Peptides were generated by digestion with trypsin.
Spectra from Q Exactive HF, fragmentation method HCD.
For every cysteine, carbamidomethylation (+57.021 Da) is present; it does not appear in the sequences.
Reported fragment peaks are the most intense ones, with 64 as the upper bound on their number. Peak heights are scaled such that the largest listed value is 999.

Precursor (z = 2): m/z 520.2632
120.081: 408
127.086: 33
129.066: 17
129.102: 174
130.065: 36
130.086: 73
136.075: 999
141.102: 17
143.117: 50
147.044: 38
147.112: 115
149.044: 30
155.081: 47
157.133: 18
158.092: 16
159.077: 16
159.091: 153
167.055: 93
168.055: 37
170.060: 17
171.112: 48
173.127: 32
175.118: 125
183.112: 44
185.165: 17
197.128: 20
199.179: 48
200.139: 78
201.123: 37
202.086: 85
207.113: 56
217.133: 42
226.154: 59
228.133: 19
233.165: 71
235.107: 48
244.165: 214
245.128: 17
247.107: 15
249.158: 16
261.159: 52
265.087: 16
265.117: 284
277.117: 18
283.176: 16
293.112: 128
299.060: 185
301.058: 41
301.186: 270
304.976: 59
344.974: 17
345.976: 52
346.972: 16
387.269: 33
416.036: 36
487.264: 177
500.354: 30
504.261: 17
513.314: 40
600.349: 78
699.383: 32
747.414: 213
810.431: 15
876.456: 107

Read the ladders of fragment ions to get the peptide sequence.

From precursor m/z 520.2632 and charge 2+, the neutral mass comes to 1038.512 Da.

From the C-terminus, the y series, with water plus one proton (19.018) as its origin:
y1 147.112: +128.094 = K
y2 244.165: +97.053 = P
y3 301.186: +57.021 = G
y4 487.264: +186.078 = W
y5 600.349: +113.085 = L/I
y6 747.414: +147.065 = F
y7 876.456: +129.042 = E
Between the last y ion and the whole peptide (MH+): 163.06 = Y

Matched peptide: YEFLWGPK. Calculated mass: 1038.517 Da. Telling L from I takes more than these masses.

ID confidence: 99%
Ion assignments:
120.081	Imm-F
127.086	internal GP-28
129.102	y1-18
130.086	y1-17
136.075	Imm-Y
147.112	y1
155.081	internal GP
159.091	Imm-W
226.154	y2-18
233.165	internal FL-28
244.165	y2
261.159	internal FL
265.117	a2
277.117	internal EF
283.176	y3-18
293.112	b2
301.186	y3
487.264	y4
504.261	internal FLWG
600.349	y5
747.414	y6
876.456	y7